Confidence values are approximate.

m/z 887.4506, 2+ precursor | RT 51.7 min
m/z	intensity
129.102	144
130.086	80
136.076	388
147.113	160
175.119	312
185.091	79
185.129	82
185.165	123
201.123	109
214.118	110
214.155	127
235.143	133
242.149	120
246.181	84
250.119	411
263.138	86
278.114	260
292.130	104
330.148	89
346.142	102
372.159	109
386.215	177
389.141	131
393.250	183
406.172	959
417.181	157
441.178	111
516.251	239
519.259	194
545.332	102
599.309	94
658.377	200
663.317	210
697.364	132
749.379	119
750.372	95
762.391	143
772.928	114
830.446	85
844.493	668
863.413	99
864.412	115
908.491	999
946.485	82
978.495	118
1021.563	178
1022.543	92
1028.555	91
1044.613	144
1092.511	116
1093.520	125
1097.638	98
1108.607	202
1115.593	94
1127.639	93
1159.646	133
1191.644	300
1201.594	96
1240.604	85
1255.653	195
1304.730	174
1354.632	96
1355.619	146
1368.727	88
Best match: NYQIM[Oxidation]SIPTM[Oxidation]AVFVK (secure, 99%)
Modifications: oxidation on M5 and oxidation on M10 | Calculated mass: 1772.8841 Da | Error: +1.4 ppm | Share of listed intensity explained: 56% | Cleavages seen: 8 of 14 | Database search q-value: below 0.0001 | Source protein: Thioredoxin (trxA, Q0RAP5) | Protein's organism: Frankia alni | Neutral mass: 1772.887 Da
Fragment matches: 908.49 -> y8, 406.17 -> b3, 844.49 -> y8-CH4SO, 250.12 -> a2, 136.08 -> Y immonium, 1191.64 -> y11-CH4SO, 278.11 -> b2, 516.25 -> internal PTM[Oxidation]AV, 663.32 -> internal PTM[Oxidation]AVF, 1108.61 -> y10, 1255.65 -> y11, 519.26 -> b4, 393.25 -> y3, 1304.73 -> y12-CH4SO, 147.11 -> y1, 417.18 -> internal PTM[Oxidation]A, 129.10 -> y1-H2O, 1044.61 -> y10-CH4SO, 346.14 -> internal PTM[Oxidation], 1368.73 -> y12, 246.18 -> y2, 130.09 -> y1-NH3

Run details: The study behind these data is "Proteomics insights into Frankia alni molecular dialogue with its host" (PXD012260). Derived from Frankia alni ACN14a. The sample: strain: ACN14a. enzyme=trypsin. The mass spectrometer used for acquisition was Q Exactive.